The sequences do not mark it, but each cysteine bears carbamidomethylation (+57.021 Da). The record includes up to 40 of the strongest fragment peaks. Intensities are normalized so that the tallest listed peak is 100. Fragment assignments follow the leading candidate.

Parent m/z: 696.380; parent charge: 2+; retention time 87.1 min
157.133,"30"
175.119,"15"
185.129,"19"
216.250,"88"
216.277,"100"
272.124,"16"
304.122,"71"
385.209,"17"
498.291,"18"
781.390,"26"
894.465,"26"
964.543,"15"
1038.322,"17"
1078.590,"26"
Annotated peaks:
- y1, 175.119
- y7, 781.390
- y8, 894.465
- y10, 1078.590
- b2, 185.129
- b4, 385.209
- b5, 498.291
- a2, 157.133
- internal-AEA, 272.124
Best hit: IAEALLSDLSGFR, 99%
Monoisotopic mass: 1390.7456 Da | Bond coverage: 6 of 12 | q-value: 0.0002 | Species: Bos taurus | Neutral mass: 1390.745 Da | Order not fixed by the main ion series: I1-A2, S7-F12

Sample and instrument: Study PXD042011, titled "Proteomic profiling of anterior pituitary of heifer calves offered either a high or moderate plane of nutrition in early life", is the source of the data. The sample comes from Bos taurus. Experimental condition: material: anterior pituitary; time: 21 weeks of age. Protease: trypsin. Fragmentation was carried out by HCD, with Q Exactive HF as the instrument.